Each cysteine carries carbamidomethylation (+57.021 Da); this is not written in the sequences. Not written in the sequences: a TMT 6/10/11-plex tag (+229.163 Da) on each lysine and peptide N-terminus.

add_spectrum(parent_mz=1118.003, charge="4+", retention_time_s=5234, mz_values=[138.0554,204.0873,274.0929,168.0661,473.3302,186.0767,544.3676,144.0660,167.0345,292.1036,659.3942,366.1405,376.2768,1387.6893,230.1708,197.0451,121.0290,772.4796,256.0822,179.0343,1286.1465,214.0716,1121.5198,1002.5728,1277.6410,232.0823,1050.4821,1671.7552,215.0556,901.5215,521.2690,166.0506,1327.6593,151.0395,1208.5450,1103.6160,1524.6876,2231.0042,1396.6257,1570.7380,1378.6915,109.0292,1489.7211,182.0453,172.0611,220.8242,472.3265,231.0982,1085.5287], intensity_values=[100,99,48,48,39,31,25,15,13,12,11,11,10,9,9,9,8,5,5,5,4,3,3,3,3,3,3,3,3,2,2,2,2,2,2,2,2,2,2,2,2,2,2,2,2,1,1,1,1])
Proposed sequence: GTNESEASSTQFTTEIDAPK, glycosylated (about 1898 Da of glycan, composition uncertain), 90%
Interpreted peaks:
138.0554: oxonium HexNAc fragment
144.0660: oxonium HexNAc fragment
168.0661: oxonium HexNAc-2H2O
186.0767: oxonium HexNAc-H2O
204.0873: oxonium HexNAc
230.1708: tag ion
231.0982: int. TE
274.0929: oxonium NeuAc-H2O
292.1036: oxonium NeuAc
366.1405: oxonium HexHexNAc
376.2768: y1
473.3302: y2
544.3676: y3
659.3942: y4
772.4796: y5
901.5215: y6
1002.5728: y7
1103.6160: y8
1286.1465: Y0 2+
1387.6893: Y1 2+

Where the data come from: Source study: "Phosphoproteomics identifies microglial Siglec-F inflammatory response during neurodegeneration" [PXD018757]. Organism(s): Mus musculus. The sample: method: TMT labelled, phosphopeptide enrichment, LC-MS/MS. The proteins underwent trypsin digestion. Fragmentation by HCD.